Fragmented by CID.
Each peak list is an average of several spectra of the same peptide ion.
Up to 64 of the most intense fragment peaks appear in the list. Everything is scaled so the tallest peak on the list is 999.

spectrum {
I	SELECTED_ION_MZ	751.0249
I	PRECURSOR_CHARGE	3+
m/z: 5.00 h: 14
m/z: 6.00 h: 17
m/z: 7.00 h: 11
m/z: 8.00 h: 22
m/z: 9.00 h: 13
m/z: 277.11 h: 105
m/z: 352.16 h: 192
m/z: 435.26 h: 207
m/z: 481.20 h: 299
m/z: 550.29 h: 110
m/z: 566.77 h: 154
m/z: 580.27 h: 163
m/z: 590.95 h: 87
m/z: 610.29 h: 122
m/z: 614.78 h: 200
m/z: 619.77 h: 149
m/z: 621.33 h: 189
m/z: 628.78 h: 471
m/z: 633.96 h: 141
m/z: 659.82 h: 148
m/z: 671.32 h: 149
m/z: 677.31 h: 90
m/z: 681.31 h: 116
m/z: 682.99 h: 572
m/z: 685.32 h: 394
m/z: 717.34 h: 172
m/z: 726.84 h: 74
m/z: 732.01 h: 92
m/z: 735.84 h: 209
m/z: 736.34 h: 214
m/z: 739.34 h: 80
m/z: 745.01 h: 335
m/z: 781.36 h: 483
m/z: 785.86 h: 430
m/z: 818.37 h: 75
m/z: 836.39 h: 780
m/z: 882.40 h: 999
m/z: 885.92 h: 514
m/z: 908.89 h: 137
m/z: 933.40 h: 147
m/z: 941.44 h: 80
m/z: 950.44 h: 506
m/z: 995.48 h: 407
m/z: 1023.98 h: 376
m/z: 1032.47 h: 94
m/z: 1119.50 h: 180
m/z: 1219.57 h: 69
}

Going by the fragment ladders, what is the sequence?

Precursor at m/z 751.0249 and 3+, hence neutral mass 2250.053 Da.

Start at 19.018 (water plus a proton) and follow the y series from the C-terminus:
y ion 435.26: +416.24 = an open gap
y ion 550.29: +115.03 = D
y ion 621.33: +71.04 = A
y ion 781.36: +160.03 = a gap (could be C + G, in either order)
y ion 882.40: +101.04 = T
y ion 995.48: +113.08 = L/I
y ion 1219.57: +224.09 = a gap (could be H + S, in either order)
MH+ - last y ion: 1031.49 = an open gap

Take a proton (1.007) as the start and read the b series from the N-terminus:
b ion 352.16: +351.15 = an open gap
b ion 481.20: +129.04 = E
b ion 580.27: +99.07 = V
b ion 681.31: +101.04 = T
b ion 818.37: +137.06 = H
b ion 933.40: +115.03 = D
b ion 1032.47: +99.07 = V
b ion 1119.50: +87.03 = S

Joining the ladders at b 1119.50 and y 995.48: 137.09 = H

Putting the steps together: [351.15]EVTHDVSHLT[160.03]AD[416.24]. This is not a full sequence. L = Leu or Ile.

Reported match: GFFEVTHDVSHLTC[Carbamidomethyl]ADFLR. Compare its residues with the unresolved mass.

- GFF: calculated 351.158, observed 351.15
- C[Carbamidomethyl]: calculated 160.031, observed 160.03
- FLR: calculated 416.254, observed 416.24
Peptide mass: 2250.053 Da (calculated).

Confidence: 0.99
Fragment assignments:
277.11  internal FE
352.16  b3
435.26  y3
481.20  b4
550.29  y4
566.77  y9++
580.27  b5
610.29  y10++
619.77  b11-H2O++
621.33  y5
628.78  b11++
633.96  y16+++
659.82  y11++
681.31  b6
682.99  y17+++
685.32  b12++
717.34  y12++
726.84  b13-H2O++
732.01  y18+++
735.84  b13++
736.34  b13++ isotope
745.01  precursor-H2O+++
781.36  y6
785.86  y13++
818.37  b7
836.39  y14++
882.40  y7
885.92  y15++
908.89  b16++
933.40  b8
941.44  y16-H2O++
950.44  y16++
995.48  y8
1023.98  y17++
1032.47  b9
1119.50  b10
1219.57  y10